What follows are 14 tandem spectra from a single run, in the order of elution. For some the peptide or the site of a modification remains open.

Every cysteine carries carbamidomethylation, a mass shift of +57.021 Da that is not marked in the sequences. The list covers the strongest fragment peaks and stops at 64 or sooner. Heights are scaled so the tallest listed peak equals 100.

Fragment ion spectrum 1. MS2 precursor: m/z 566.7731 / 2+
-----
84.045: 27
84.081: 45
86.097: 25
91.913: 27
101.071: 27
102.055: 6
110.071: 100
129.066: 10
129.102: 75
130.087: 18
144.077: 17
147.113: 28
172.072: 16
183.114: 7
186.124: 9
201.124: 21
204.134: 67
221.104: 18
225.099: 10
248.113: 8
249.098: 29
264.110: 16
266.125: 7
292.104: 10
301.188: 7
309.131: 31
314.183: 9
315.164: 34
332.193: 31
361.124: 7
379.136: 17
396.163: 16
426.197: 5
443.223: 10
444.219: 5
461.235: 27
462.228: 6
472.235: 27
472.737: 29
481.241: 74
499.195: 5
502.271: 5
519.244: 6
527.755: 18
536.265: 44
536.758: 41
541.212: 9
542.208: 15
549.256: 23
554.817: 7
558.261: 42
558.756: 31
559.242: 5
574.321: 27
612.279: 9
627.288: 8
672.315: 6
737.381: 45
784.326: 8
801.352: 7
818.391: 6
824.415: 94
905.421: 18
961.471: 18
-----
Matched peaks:
84.05 → Imm-E-H2O
84.08 → Imm-K-NH3
86.10 → Imm-L/I
101.07 → Imm-Q
102.06 → Imm-E
110.07 → Imm-H
129.10 → y1-H2O+
130.09 → y1-NH3+
144.08 → a1+
147.11 → y1+
172.07 → b1+
186.12 → y2-H2O+
204.13 → y2+
225.10 → int. HS
292.10 → b2-NH3+
309.13 → b2+
314.18 → y3-H2O+
315.16 → y3-NH3+
332.19 → y3+
379.14 → b3-NH3+
396.16 → b3+
443.22 → y4-H2O+
461.24 → y4+
472.24 → y8-H2O++
472.74 → y8-H2O++ iso1
481.24 → y8++
541.21 → b4-H2O+
558.26 → prec-NH3++
574.32 → y5+
672.32 → b5+
737.38 → y6+
784.33 → b6-NH3+
801.35 → b6+
824.42 → y7+
961.47 → y8+
Peptide: [Carbamyl]-QHSYIEQGK - firm
PTMs: carbamylation on the N-terminus; Bonds covered: 8 of 8; Organism: Homo sapiens

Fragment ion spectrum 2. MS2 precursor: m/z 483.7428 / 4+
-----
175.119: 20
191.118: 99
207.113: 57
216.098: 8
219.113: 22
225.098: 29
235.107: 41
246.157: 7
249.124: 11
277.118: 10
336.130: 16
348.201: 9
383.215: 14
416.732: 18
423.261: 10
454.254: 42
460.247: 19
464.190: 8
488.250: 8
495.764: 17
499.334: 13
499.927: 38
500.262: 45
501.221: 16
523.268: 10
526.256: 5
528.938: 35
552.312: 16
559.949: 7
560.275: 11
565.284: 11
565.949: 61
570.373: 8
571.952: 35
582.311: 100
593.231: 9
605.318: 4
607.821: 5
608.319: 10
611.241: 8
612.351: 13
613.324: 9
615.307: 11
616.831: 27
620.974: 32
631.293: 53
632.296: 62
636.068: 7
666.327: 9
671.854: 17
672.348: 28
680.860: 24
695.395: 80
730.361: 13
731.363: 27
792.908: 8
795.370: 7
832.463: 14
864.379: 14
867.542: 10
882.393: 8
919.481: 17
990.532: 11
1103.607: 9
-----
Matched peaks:
175.12 → y1+
191.12 → a2+
219.11 → b2+
225.10 → int. SH
246.16 → y2+
249.12 → int. FE-CO
277.12 → int. FE
348.20 → y6++
383.22 → y3+
416.73 → y7++
454.25 → y4+
460.25 → y8++
495.76 → y9++
499.93 → y13+++
500.26 → y13+++ iso1
528.94 → y14+++
552.31 → y10++
565.28 → y5-NH3+
571.95 → y15+++
582.31 → y5+
607.82 → y11-H2O++
608.32 → y11-NH3++
616.83 → y11++
620.97 → y16+++
671.85 → y12-H2O++
672.35 → y12-NH3++
680.86 → y12++
695.40 → y6+
792.91 → y14++
832.46 → y7+
919.48 → y8+
990.53 → y9+
1103.61 → y10+
Peptide: AFESHQELASHLQAHAR - firm
PTMs: none; Bonds covered: 16 of 16; Organism: Homo sapiens

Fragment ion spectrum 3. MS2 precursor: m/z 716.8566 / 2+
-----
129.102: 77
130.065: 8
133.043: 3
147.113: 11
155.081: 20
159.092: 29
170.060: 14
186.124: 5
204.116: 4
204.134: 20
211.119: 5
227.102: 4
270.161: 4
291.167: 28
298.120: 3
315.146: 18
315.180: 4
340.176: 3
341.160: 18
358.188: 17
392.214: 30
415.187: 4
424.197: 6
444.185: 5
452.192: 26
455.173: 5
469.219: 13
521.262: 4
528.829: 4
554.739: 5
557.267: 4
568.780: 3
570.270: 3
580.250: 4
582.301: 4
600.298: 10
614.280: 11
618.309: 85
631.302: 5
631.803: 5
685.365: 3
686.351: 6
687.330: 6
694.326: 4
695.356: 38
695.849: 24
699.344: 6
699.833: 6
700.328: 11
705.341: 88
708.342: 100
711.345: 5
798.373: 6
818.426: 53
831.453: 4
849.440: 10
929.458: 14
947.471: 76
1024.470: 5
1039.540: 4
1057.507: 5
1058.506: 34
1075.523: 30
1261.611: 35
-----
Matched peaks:
129.10 → y1-H2O+
147.11 → y1+
159.09 → Imm-W
186.12 → y2-H2O+
204.13 → y2+
227.10 → int. PE
291.17 → y3+
315.15 → int. WQ
340.18 → b2-H2O+
341.16 → b2-NH3+
358.19 → b2+
392.21 → y4+
444.19 → int. WQE
469.22 → b3-NH3+
521.26 → y5+
600.30 → y6-H2O+
618.31 → y6+
631.30 → y11++
631.80 → y11++ iso1
687.33 → y7-H2O+
705.34 → y7+
708.34 → prec-NH3++
711.35 → b5-NH3+
798.37 → b6-NH3+
818.43 → y8+
929.46 → y9-H2O+
947.47 → y9+
1024.47 → b8-NH3+
1057.51 → y10-H2O+
1058.51 → y10-NH3+
1075.52 → y10+
1261.61 → y11+
Peptide: [Carbamyl]-KWQELSPETSGK - firm
PTMs: carbamylation on the N-terminus; Bonds covered: 11 of 11; Organism: Homo sapiens

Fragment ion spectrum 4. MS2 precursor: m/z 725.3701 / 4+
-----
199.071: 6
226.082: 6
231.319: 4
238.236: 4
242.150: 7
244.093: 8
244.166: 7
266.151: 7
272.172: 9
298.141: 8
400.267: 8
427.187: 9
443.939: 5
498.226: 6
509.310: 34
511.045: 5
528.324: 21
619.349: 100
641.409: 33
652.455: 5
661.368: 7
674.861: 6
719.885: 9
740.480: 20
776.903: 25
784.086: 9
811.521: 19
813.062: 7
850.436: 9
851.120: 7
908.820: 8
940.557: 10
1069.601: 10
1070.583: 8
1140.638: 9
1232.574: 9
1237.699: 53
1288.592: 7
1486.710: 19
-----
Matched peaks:
242.15 → int. IQ
244.09 → b3-H2O+
272.17 → y2+
298.14 → int. AEP
400.27 → y3+
528.32 → y4+
619.35 → y11++
641.41 → y5+
674.86 → y12-H2O++
740.48 → y6+
776.90 → y14++
811.52 → y7+
940.56 → y8+
1069.60 → y9+
1140.64 → y10+
1237.70 → y11+
Peptide: SSSSSLLRNENGIDAEPAEEAVIQKPR isolated at M+1 - tentative; or SSSSSLLRNEN[Deamidated]GIDAEPAEEAVIQKPR - tentative; or SSSSSLLRN[Deamidated]ENGIDAEPAEEAVIQKPR - speculative
Organism: Homo sapiens

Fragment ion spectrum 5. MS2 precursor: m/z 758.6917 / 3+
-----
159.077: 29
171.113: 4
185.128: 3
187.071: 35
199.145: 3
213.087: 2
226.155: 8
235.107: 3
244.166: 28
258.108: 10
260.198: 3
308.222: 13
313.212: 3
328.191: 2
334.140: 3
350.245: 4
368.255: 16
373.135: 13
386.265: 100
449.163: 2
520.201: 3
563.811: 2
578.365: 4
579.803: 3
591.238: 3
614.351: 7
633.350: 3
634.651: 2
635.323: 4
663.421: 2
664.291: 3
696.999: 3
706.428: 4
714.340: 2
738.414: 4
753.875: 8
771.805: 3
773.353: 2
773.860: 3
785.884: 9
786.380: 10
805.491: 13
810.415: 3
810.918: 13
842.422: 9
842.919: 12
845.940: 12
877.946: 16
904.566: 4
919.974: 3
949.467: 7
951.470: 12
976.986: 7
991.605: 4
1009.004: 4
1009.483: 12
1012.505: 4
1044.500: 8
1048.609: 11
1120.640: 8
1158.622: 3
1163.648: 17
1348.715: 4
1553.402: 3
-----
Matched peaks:
159.08 → a2+
187.07 → b2+
226.16 → y2-H2O+
244.17 → y2+
258.11 → b3+
334.14 → int. ADF
373.14 → b4+
520.20 → b5+
563.81 → y10++
591.24 → b6+
614.35 → y5+
753.88 → y13-CH4SO++
773.35 → b14++
773.86 → b14++ iso1
785.88 → y13++
786.38 → y13++ iso1
810.42 → y14-CH4SO++
842.42 → y14++
842.92 → y14++ iso1
845.94 → y15-CH4SO++
877.95 → y15++
951.47 → y16++
976.99 → y17-CH4SO++
1009.00 → y17++
1012.51 → y18-CH4SO++
1044.50 → y18++
Peptide: DAADFAICM[Oxidation]HAGRLDEQLPK - firm
PTMs: oxidation on M9; Bonds covered: 10 of 19; Organism: Homo sapiens

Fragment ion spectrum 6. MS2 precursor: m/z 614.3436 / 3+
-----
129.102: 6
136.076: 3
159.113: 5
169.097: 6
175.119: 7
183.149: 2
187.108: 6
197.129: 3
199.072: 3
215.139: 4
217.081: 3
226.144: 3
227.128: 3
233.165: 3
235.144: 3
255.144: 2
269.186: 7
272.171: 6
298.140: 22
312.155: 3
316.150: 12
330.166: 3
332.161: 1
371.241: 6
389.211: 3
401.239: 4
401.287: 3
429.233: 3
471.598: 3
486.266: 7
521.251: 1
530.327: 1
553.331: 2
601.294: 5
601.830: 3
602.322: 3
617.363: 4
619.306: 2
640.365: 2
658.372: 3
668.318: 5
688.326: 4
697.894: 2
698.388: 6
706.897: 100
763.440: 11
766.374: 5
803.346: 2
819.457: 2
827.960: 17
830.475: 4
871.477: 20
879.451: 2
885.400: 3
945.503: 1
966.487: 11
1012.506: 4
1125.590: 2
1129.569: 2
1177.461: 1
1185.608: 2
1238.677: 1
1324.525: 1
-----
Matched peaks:
159.11 → a2+
169.10 → b2-H2O+
175.12 → y1+
187.11 → b2+
197.13 → int. LT-H2O
199.07 → int. SE-H2O
215.14 → int. LT
217.08 → int. SE
298.14 → b3-H2O+
312.16 → int. SEI-H2O
316.15 → b3+
330.17 → int. SEI
371.24 → int. LTR
401.24 → a4+
401.29 → y3+
429.23 → b4+
486.27 → int. LTRD
530.33 → y4+
601.83 → y10++
617.36 → y5+
658.37 → y11++
697.89 → y12-H2O++
698.39 → y12-NH3++
706.90 → y12++
763.44 → y13++
827.96 → y14++
830.48 → y7+
871.48 → y15++
945.50 → y8+
1125.59 → b10+
Peptide: VSEIPLTRDNVSEILR - firm
PTMs: none; Bonds covered: 13 of 15; Organism: Homo sapiens

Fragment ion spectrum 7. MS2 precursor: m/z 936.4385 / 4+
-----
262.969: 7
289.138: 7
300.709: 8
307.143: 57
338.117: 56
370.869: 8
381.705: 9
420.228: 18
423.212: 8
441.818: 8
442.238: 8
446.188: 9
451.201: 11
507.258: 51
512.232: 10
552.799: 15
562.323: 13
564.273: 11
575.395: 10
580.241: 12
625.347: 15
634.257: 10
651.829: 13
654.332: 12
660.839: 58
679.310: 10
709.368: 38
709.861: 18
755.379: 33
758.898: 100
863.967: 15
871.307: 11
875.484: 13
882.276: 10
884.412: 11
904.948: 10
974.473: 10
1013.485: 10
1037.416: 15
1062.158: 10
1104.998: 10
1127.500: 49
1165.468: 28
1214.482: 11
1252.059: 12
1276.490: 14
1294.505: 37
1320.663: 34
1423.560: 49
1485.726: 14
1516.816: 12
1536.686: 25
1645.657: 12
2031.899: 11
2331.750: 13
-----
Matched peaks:
307.14 → y2+
381.71 → b7++
420.23 → y3+
507.26 → y4+
512.23 → int. PIGED
552.80 → b11++
625.35 → b6+
651.83 → b13-H2O++
654.33 → y5+
660.84 → b13++
709.37 → b14++
755.38 → y6+
758.90 → b15++
863.97 → b17++
875.48 → b8+
884.41 → y7+
1127.50 → y9+
1320.66 → b13+
1516.82 → b15+
Peptide: RSQGPVHITAGSEPVPIGEDEDDDLDQETFSICK isolated at M+1 - good
PTMs: only the fixed ones; Bonds covered: 15 of 33; Organism: Homo sapiens

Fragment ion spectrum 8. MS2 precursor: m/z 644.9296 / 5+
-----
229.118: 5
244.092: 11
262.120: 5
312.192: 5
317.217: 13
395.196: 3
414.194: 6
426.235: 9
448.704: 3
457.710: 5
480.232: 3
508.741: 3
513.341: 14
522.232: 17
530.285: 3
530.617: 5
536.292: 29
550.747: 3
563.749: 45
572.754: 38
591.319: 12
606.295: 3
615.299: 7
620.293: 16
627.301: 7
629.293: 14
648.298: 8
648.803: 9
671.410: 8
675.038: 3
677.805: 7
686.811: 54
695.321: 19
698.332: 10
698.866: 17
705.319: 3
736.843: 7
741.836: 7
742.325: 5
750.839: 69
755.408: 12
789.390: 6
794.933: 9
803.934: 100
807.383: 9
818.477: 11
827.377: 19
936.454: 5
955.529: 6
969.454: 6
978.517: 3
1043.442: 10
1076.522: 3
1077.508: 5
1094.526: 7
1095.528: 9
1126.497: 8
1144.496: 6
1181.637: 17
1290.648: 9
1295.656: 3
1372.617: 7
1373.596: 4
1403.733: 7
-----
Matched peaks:
229.12 → int. LD
244.09 → int. DQ
312.19 → int. PLT
317.22 → y3+
414.19 → b7++
426.24 → int. PLTN
448.70 → b8-H2O++
457.71 → b8++
480.23 → b4+
513.34 → y5+
522.23 → b9++
536.29 → y15+++
563.75 → b10-H2O++
572.75 → b10++
591.32 → y11++
620.29 → b11-H2O++
627.30 → b5+
629.29 → b11++
671.41 → y7+
677.81 → b12-H2O++
686.81 → b12++
698.33 → b6+
698.87 → y13++
741.84 → b13-H2O++
742.33 → b13-NH3++
750.84 → b13++
755.41 → y14++
794.93 → y15-H2O++
803.93 → y15++
807.38 → b14++
818.48 → y8+
827.38 → b7+
955.53 → y9+
1126.50 → b10-H2O+
1144.50 → b10+
1181.64 → y11+
1372.62 → b12+
Peptide: GERHFAESETLDQLPLTNPEHFGTPVIGK isolated at M+1 - good
PTMs: none; Bonds covered: 19 of 28; Organism: Homo sapiens

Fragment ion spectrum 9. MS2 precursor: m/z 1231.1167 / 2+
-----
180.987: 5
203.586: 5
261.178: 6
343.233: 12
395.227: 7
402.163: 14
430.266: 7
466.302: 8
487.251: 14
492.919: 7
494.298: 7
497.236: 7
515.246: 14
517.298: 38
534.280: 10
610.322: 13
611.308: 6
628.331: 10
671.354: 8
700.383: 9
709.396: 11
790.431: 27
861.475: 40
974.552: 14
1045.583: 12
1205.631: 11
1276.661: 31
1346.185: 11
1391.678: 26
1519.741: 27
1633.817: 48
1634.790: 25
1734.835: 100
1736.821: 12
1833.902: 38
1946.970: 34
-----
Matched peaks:
343.23 → y3+
402.16 → b4+
430.27 → y4+
487.25 → a5+
497.24 → b5-H2O+
515.25 → b5+
517.30 → y5+
610.32 → b6-H2O+
611.31 → b6-NH3+
628.33 → b6+
709.40 → b7-H2O+
790.43 → y8+
861.48 → y9+
974.55 → y10+
1045.58 → y11+
1205.63 → y12+
1276.66 → y13+
1391.68 → y14+
1519.74 → y15+
1734.84 → y17+
1833.90 → y18+
1946.97 → y19+
Peptide: TDQGILVTNQDACALASSVSSPVK - firm
PTMs: only the fixed ones; Bonds covered: 15 of 23; Organism: Homo sapiens

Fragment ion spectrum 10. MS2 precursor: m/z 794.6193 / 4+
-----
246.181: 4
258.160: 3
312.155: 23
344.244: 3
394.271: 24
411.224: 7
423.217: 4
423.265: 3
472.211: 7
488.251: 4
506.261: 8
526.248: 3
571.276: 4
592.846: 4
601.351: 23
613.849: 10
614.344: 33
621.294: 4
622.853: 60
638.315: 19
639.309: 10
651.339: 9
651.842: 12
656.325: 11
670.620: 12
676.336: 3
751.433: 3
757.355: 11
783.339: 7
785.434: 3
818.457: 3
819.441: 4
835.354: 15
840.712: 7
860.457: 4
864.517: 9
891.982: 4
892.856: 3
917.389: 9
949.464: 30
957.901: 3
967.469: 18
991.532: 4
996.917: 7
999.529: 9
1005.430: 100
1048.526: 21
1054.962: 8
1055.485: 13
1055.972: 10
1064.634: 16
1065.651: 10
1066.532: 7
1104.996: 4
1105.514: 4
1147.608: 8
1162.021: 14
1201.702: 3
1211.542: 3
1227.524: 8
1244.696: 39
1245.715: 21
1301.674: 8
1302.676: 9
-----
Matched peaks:
312.16 → int. DPV
411.22 → int. PVDV
423.22 → b4-NH3+
472.21 → y3+
571.28 → y4+
638.32 → b6-H2O+
639.31 → b6-NH3+
656.33 → b6+
670.62 → y15+++
757.36 → y5+
835.35 → y12++
892.86 → y13++
917.39 → y6+
949.46 → b9-H2O+
967.47 → b9+
996.92 → y15-NH3++
1005.43 → y15++
1048.53 → b10-H2O+
1054.96 → y16++
1066.53 → b10+
1147.61 → b11-H2O+
1162.02 → y18++
1211.54 → y19++
1227.52 → y8+
Peptide: QPLTTDPVDVVPQDGRNDFYCWVCHR isolated at M+1 - good
PTMs: only the fixed ones; Bonds covered: 13 of 25; Organism: Homo sapiens

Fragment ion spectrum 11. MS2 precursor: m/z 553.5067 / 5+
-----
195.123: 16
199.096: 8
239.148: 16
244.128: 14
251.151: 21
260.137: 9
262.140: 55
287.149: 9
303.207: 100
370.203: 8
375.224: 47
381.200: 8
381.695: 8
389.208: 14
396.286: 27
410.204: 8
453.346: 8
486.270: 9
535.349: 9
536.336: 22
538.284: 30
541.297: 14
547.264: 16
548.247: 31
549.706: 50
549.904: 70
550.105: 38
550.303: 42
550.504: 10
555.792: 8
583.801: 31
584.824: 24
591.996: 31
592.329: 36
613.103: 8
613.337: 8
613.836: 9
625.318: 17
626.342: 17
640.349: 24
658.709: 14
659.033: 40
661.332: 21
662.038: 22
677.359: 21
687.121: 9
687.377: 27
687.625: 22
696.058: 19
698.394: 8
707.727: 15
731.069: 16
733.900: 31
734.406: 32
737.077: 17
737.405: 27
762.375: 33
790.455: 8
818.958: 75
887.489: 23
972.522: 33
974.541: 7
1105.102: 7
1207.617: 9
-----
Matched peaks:
244.13 → y2-H2O+
251.15 → int. LH
262.14 → y2+
375.22 → y3+
381.20 → b7-H2O++
381.70 → b7-NH3++
410.20 → b4-H2O+
486.27 → b9-H2O++
538.28 → y4+
547.26 → b5-H2O+
548.25 → b5-NH3+
549.71 → prec-H2O^5
549.90 → prec-NH3^5
550.11 → prec-NH3^5 iso1
550.30 → prec-NH3^5 iso2
550.50 → prec-NH3^5 iso3
583.80 → b11-NH3++
592.00 → y15+++
592.33 → y15+++ iso1
613.34 → y10++
613.84 → y10++ iso1
625.32 → y5+
640.35 → b12-NH3++
661.33 → b6-NH3+
662.04 → y17+++
677.36 → y11++
733.90 → y12++
734.41 → y12++ iso1
762.38 → b7-NH3+
790.46 → y13++
818.96 → y14++
887.49 → y15++
972.52 → b9-NH3+
Peptide: QGELHLTPLHGILQLRPSFSYLDK isolated at M+1 - good
PTMs: none; Bonds covered: 11 of 23; Organism: Homo sapiens

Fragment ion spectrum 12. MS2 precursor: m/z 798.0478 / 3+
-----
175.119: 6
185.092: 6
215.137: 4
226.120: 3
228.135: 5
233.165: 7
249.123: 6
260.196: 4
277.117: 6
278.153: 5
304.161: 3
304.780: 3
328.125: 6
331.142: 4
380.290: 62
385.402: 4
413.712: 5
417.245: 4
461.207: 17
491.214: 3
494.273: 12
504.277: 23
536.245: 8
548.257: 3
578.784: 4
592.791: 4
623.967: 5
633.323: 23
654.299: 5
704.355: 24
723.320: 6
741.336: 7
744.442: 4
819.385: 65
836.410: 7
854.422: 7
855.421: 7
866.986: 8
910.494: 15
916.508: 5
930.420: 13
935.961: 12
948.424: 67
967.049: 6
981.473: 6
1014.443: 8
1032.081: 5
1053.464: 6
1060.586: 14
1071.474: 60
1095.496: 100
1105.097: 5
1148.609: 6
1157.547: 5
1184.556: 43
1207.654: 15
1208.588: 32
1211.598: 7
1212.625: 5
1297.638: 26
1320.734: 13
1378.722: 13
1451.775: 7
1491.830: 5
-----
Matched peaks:
175.12 → y1+
226.12 → b3-H2O+
249.12 → int. FE-CO
277.12 → int. FE
304.16 → y2+
331.14 → int. ICG
417.25 → y3+
494.27 → b5+
504.28 → y4+
536.25 → b10++
548.26 → y9++
592.79 → b11++
633.32 → y5+
654.30 → b6+
704.36 → y6+
723.32 → b7-H2O+
741.34 → b7+
819.39 → y7+
836.41 → b8-H2O+
854.42 → b8+
930.42 → y8-H2O+
948.42 → y8+
1014.44 → b9+
1053.46 → b10-H2O+
1071.47 → b10+
1095.50 → y9+
1184.56 → b11+
1208.59 → y10+
1297.64 → b12+
Peptide: TAAHICSICGLLFEDAESLER - firm
PTMs: only the fixed ones; Bonds covered: 16 of 20; Organism: Homo sapiens

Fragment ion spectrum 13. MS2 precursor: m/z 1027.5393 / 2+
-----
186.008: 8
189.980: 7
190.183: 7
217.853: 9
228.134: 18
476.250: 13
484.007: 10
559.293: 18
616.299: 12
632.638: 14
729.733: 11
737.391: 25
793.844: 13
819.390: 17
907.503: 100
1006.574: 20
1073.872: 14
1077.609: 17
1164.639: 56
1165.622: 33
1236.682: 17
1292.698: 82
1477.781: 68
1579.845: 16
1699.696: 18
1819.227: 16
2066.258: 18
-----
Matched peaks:
228.13 → b2+
476.25 → b4+
559.29 → b5-H2O+
737.39 → y6+
819.39 → b8+
907.50 → y8+
1006.57 → y9+
1077.61 → y10+
1164.64 → y11+
1292.70 → y13+
1477.78 → y15+
Peptide: [Carbamyl]-AIFTTGQGASAVGLTAYVQR - firm
PTMs: carbamylation on the N-terminus; Bonds covered: 10 of 19; Organism: Homo sapiens

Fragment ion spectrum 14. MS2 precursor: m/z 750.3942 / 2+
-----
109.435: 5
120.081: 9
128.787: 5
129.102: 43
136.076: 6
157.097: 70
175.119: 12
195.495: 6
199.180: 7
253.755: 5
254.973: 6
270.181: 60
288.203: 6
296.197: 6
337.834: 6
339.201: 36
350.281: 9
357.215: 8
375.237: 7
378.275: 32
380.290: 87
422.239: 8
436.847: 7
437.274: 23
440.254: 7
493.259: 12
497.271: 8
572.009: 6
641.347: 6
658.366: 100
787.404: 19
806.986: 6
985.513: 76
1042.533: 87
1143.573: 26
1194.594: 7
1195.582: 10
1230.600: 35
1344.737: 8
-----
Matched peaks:
129.10 → a1+
157.10 → b1+
175.12 → y1+
270.18 → b2+
288.20 → y2+
339.20 → b3-H2O+
357.22 → b3+
375.24 → y3+
440.25 → b4-H2O+
493.26 → y8++
497.27 → b5-H2O+
641.35 → y5-NH3+
658.37 → y5+
787.40 → y6+
985.51 → y8+
1042.53 → y9+
1143.57 → y10+
1194.59 → b11-H2O+
1230.60 → y11+
Peptide: [Carbamyl]-LLSTGPTEPWSIR - firm
PTMs: carbamylation on the N-terminus; Bonds covered: 10 of 12; Organism: Homo sapiens

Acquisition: Species: Homo sapiens. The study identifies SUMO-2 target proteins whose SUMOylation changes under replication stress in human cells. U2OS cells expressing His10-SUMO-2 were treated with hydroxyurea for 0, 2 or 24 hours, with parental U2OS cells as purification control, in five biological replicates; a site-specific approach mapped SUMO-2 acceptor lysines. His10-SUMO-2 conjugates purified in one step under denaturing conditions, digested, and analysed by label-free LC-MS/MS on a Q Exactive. The sample: strain: U2OS; treatment: hydroxyurea; time: 2 h; extract: His10-SUMO-2 conjugate purification (denaturing). Digested with trypsin. Acquired with HCD fragmentation.